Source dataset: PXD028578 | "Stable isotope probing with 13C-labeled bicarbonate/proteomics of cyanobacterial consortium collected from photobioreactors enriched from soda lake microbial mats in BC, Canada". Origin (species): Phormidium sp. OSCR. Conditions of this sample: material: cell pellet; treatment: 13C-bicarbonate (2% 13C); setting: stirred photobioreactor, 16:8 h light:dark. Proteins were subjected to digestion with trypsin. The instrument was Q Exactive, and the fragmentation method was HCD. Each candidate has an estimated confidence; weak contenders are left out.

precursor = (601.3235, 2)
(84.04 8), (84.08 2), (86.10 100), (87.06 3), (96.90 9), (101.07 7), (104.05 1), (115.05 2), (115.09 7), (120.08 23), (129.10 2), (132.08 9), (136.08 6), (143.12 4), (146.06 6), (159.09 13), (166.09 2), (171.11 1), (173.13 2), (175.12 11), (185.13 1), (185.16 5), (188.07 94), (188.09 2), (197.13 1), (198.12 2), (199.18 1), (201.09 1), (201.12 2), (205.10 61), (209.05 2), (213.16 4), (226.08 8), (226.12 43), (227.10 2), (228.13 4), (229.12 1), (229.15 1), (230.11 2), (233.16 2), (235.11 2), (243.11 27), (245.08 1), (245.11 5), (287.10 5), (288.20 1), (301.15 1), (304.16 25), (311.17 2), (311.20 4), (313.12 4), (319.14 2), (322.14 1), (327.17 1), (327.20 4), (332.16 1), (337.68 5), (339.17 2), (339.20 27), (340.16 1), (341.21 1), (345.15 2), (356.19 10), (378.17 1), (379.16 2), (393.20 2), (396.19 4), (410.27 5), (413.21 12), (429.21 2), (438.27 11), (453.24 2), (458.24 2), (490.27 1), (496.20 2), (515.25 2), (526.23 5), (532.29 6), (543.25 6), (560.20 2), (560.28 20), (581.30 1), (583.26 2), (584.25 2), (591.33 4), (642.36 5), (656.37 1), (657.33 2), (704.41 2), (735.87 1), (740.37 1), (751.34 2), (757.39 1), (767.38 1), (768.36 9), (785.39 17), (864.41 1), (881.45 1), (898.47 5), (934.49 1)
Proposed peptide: NQLGFPQIVW
Certainty: very strong, 99%
Runners-up: none found
Calculated monoisotopic mass: 1200.6291 Da
Precursor mass error: +2.7 ppm
Backbone bonds with an ion: 8 of 9
From protein: Phycobilisome rod-core linker polypeptide CpcG (NIES30_09390, A0A1U7J6Z9)
Position in protein: 187-196
Termini: one end was not made by the enzyme
Residues whose order the peaks leave open: N1-Q2
Fragment matches:
mz,ion
84.04,immonium Q-NH3
86.10,immonium L/I
87.06,a1
101.07,immonium Q
120.08,immonium F
143.12,int. LG-CO
159.09,immonium W
171.11,int. LG
185.16,int. IV-CO
198.12,int. PQ-CO
205.10,y1
213.16,int. IV
226.08,b2-NH3
226.12,int. PQ
243.11,b2
304.16,y2
339.17,b3-NH3
339.20,int. PQI
341.21,int. QIV
356.19,b3
396.19,b4-NH3
413.21,b4
438.27,int. PQIV
532.29,a5
543.25,b5-NH3
560.28,b5
642.36,y5
657.33,b6
767.38,b7-H2O
768.36,b7-NH3
785.39,b7
881.45,b8-NH3
898.47,b8